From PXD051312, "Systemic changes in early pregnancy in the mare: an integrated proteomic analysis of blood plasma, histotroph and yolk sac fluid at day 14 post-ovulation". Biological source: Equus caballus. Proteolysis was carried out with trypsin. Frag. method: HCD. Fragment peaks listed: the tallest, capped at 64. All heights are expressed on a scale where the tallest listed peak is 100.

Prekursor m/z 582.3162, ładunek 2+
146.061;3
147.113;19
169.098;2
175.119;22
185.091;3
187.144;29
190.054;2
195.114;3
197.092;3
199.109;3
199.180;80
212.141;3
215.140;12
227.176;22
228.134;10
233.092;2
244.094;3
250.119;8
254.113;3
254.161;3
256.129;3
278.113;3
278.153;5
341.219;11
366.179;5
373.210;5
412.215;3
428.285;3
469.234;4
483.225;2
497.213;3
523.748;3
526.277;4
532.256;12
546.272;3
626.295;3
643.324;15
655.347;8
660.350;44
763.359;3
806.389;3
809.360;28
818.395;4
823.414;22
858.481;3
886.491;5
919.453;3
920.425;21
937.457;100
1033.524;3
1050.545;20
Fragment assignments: [(147.113, "y1"), (278.153, "y2"), (660.350, "y5"), (823.414, "y6"), (412.215, "y6 2+"), (937.457, "y7"), (469.234, "y7 2+"), (1050.545, "y8"), (227.176, "b2"), (341.219, "b3"), (546.272, "y4-NH3"), (643.324, "y5-NH3"), (806.389, "y6-NH3"), (919.453, "y7-H2O"), (920.425, "y7-NH3"), (1033.524, "y8-NH3"), (199.180, "a2"), (228.134, "internal-IN"), (250.119, "internal-NY-CO"), (254.161, "internal-PR"), (278.113, "internal-NY")]
Rank 1: IINYPREMK 0.99
Modified residues: none; Elemental formula: C52H86N14O14S; Monoisotopic mass: 1162.6169 Da; Precursor mass error: +0.8 ppm; Share of listed intensity explained: 68%; Backbone bonds with an ion: 6 of 8; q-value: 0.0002